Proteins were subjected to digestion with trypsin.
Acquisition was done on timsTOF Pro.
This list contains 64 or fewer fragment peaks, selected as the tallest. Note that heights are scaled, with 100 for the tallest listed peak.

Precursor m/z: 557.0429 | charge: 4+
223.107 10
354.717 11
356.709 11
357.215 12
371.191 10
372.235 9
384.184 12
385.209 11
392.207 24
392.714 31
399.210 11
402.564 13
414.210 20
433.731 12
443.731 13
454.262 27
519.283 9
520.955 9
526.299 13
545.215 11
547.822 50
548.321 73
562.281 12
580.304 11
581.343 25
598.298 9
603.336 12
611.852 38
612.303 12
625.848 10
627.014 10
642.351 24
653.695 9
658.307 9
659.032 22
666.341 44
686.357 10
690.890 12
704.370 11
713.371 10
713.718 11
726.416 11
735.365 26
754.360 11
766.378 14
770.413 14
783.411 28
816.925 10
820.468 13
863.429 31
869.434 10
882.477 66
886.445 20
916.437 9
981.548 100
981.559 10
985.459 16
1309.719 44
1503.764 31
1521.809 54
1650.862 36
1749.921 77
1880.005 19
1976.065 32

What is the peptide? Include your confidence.
SYPKVEPDSQIVVPERPER, 99%

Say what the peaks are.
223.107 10 a2
354.717 11 n/a
356.709 11 n/a
357.215 12 int(KVE)
371.191 10 n/a
372.235 9 n/a
384.184 12 y3-17
385.209 11 n/a
392.207 24 y6^2
392.714 31 n/a
399.210 11 n/a
402.564 13 n/a
414.210 20 n/a
433.731 12 n/a
443.731 13 n/a
454.262 27 n/a
519.283 9 n/a
520.955 9 n/a
526.299 13 n/a
545.215 11 n/a
547.822 50 y9^2
548.321 73 n/a
562.281 12 n/a
580.304 11 n/a
581.343 25 n/a
598.298 9 n/a
603.336 12 y10-17^2
611.852 38 y10^2
612.303 12 n/a
625.848 10 n/a
627.014 10 n/a
642.351 24 n/a
653.695 9 n/a
658.307 9 n/a
659.032 22 y17^3
666.341 44 n/a
686.357 10 y5
690.890 12 n/a
704.370 11 b6
713.371 10 y18^3
713.718 11 n/a
726.416 11 n/a
735.365 26 n/a
754.360 11 n/a
766.378 14 y6-17
770.413 14 b14^2
783.411 28 y6
816.925 10 y14-18^2
820.468 13 n/a
863.429 31 n/a
869.434 10 n/a
882.477 66 y7
886.445 20 n/a
916.437 9 b8
981.548 100 y8
981.559 10 n/a
985.459 16 b9-18
1309.719 44 y11
1503.764 31 y13-18
1521.809 54 y13
1650.862 36 y14
1749.921 77 y15
1880.005 19 n/a
1976.065 32 n/a

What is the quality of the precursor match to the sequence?
-2.8 ppm, based on a calculated m/z of 557.0445.

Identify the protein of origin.
Polysaccharide export protein (Fjoh_0353, A5FN31), residues 785 to 803.